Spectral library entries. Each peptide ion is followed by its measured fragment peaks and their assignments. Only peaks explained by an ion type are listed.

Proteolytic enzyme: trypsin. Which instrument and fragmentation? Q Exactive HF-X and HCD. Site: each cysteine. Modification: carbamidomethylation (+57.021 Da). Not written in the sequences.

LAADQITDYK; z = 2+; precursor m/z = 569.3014
#1 101.073=9.7 <imm(Q)>
#2 115.088=6.0 <int(AA-CO)>
#3 129.104=24.6 <y(1)-H2O>
#4 130.088=9.2 <y(1)-NH3>
#5 136.078=14.1 <imm(Y)>
#6 143.084=6.2 <int(AA)>
#7 147.115=21.1 <y(1)>
#8 157.136=100.0 <a(2)>
#9 185.131=91.2 <b(2)>
#10 187.074=6.8 <int(AD)>
#11 197.131=5.6 <int(IT-H2O)>
#12 215.142=10.3 <int(IT)>
#13 242.154=5.2 <int(QI)>
#14 244.097=8.9 <int(DQ)>
#15 256.169=9.3 <b(3)>
#16 258.112=5.0 <int(AAD)>
#17 310.180=44.5 <y(2)>
#18 315.134=17.1 <int(ADQ)>
#19 371.198=5.8 <b(4)>
#20 386.170=4.9 <int(AADQ)>
#21 425.209=14.0 <y(3)>
#22 428.219=6.2 <int(ADQI)>
#23 499.257=7.0 <b(5)>
#24 526.258=38.4 <y(4)>
#25 612.350=4.5 <b(6)>
#26 639.344=20.8 <y(5)>
#27 750.381=11.7 <y(6)-NH3>
#28 767.400=15.5 <y(6)>
#29 882.432=27.9 <y(7)>
#30 953.471=75.3 <y(8)>
#31 1024.508=36.2 <y(9)>
Conf.: 99%

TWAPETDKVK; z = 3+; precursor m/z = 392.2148
#1 129.104=54.7 <y(1)-H2O>
#2 130.088=22.5 <y(1)-NH3>
#3 147.115=44.2 <y(1)>
#4 159.094=14.5 <imm(W)>
#5 246.185=33.4 <y(2)>
#6 260.143=58.2 <a(2)>
#7 288.140=22.2 <b(2)>
#8 399.726=18.0 <y(7)-H2O 2+>
#9 408.733=100.0 <y(7) 2+>
#10 444.252=25.1 <y(8) 2+>
#11 590.359=27.5 <y(5)>
#12 719.404=23.6 <y(6)>
#13 816.459=23.5 <y(7)>
Conf.: 99%

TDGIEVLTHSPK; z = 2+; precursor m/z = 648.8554
#1 110.073=3.3 <imm(H)>
#2 129.104=18.0 <y(1)-H2O>
#3 130.088=4.5 <y(1)-NH3>
#4 143.120=8.8 <int(GI-CO)>
#5 147.115=12.6 <y(1)>
#6 171.115=5.1 <int(GI)>
#7 189.090=6.5 <a(2)>
#8 217.085=14.7 <b(2)>
#9 226.158=11.8 <y(2)-H2O>
#10 244.169=100.0 <y(2)>
#11 274.107=36.6 <b(3)>
#12 300.160=3.3 <int(GIE)>
#13 331.203=10.9 <y(3)>
#14 359.197=16.7 <a(4)>
#15 387.193=6.2 <b(4)>
#16 455.761=3.5 <y(8) 2+>
#17 468.263=4.4 <y(4)>
#18 516.236=4.2 <b(5)>
#19 540.814=20.6 <y(10) 2+>
#20 569.311=13.4 <y(5)>
#21 598.328=5.8 <y(11) 2+>
#22 639.847=10.5 <parent-H2O 2+>
#23 682.398=16.9 <y(6)>
#24 781.467=15.4 <y(7)>
#25 892.502=6.2 <y(8)-H2O>
#26 910.511=31.3 <y(8)>
#27 1053.530=3.3 <b(10)>
#28 1080.618=8.7 <y(10)>
Conf.: 99%